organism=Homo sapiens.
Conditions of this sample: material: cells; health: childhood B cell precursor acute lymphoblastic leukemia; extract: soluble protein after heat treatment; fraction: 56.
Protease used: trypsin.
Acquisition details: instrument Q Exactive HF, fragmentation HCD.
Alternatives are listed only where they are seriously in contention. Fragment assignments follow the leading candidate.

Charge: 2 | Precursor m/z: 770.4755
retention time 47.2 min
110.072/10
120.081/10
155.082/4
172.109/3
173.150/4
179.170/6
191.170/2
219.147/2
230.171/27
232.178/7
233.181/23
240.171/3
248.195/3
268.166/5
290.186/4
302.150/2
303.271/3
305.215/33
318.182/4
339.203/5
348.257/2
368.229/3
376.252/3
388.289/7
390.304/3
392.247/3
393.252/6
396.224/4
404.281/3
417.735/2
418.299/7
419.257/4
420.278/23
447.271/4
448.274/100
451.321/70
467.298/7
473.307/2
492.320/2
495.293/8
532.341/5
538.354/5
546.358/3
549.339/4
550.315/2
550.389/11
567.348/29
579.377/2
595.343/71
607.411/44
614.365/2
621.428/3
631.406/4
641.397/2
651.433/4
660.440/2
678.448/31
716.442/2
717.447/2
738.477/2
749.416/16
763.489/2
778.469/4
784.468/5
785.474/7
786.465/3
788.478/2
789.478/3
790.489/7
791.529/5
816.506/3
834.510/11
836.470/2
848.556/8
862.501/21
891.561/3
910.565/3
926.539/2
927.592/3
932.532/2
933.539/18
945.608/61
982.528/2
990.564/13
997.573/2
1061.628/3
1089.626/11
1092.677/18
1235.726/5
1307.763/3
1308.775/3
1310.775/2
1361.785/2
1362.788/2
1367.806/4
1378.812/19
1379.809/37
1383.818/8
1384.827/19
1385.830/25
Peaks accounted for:
* 451.321 = y1+ +K[+304.2071]
* 550.389 = y2+ +V
* 607.411 = y3+ +G
* 678.448 = y4+ +A
* 791.529 = y5+ +L
* 848.556 = y6+ +G
* 945.608 = y7+ +P
* 473.307 = y7++
* 1092.677 = y8+ +F
* 448.274 = b1+ +[+304.2071]-E[+14.0157]
* 595.343 = b2+ +F
* 749.416 = b4+ +PG
* 862.501 = b5+ +L
* 933.539 = b6+ +A
* 990.564 = b7+ +G
* 1089.626 = b8+ +V
* 660.440 = y4-H2O+
* 420.278 = a1+
* 567.348 = a2+
* 834.510 = a5+
* 1061.628 = a8+
* 155.082 = internal PG
* 268.166 = internal PGL
* 302.150 = internal FPG
* 339.203 = internal PGLA
* 396.224 = internal PGLAG
* 495.293 = internal PGLAGV
* 120.081 = immonium F
* 305.215 = cleaved tag
Interpretation: [+304.2071]-E[+14.0157]FPGLAGVK[+304.2071]
Match probability: 90%
Mods: a TMTpro tag on the N-terminus, methylation on E1 and a TMTpro tag on K9
Formula: C60[13C]14H120N12[15N]4O18
Precursor error: +3.0 ppm
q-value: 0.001
Taxon: Homo sapiens
Observed mass: 1538.936 Da